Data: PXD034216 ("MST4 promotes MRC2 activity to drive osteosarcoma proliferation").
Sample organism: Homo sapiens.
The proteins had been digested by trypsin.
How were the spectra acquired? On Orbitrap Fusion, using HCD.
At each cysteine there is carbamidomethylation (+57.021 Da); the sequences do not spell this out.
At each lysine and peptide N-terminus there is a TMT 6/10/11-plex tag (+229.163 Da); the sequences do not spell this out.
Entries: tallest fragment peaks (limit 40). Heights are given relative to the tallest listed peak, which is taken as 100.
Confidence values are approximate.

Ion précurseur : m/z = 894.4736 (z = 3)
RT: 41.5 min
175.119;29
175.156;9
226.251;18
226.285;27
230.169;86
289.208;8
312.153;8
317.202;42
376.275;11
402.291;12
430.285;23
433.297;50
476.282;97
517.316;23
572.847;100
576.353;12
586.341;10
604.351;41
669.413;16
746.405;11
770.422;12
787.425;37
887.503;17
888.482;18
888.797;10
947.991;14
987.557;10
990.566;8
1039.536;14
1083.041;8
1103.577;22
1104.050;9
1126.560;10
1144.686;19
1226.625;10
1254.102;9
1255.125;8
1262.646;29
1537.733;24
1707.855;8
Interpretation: SISSPSVSSETMDKPVDLSTR
Probability: 99%
Theoretical neutral mass: 2680.3995 Da
Error: -0.2 ppm
Share of listed intensity explained: 77%
Protein: E3 SUMO-protein ligase RanBP2 (RANBP2, P49792)
Organism: Homo sapiens
Assignments:
175.119;29 <y1>
175.156;9 <?>
226.251;18 <?>
226.285;27 <?>
230.169;86 <cleaved tag>
289.208;8 <a1>
312.153;8 <PVD internal>
317.202;42 <b1>
376.275;11 <?>
402.291;12 <a2>
430.285;23 <b2>
433.297;50 <?>
476.282;97 <y4>
517.316;23 <b3>
572.847;100 <y8(2+)>
576.353;12 <a4>
586.341;10 <b4-H2O>
604.351;41 <b4>
669.413;16 <DKPV internal>
746.405;11 <y11(2+)>
770.422;12 <b6-H2O>
787.425;37 <y7>
887.503;17 <b7>
888.482;18 <?>
888.797;10 <parent-NH3(3+)>
947.991;14 <b14(2+)>
987.557;10 <?>
990.566;8 <?>
1039.536;14 <y17(2+)>
1083.041;8 <y18(2+)>
1103.577;22 <b17(2+)>
1104.050;9 <?>
1126.560;10 <y19(2+)>
1144.686;19 <y8>
1226.625;10 <?>
1254.102;9 <?>
1255.125;8 <?>
1262.646;29 <?>
1537.733;24 <b13>
1707.855;8 <y13>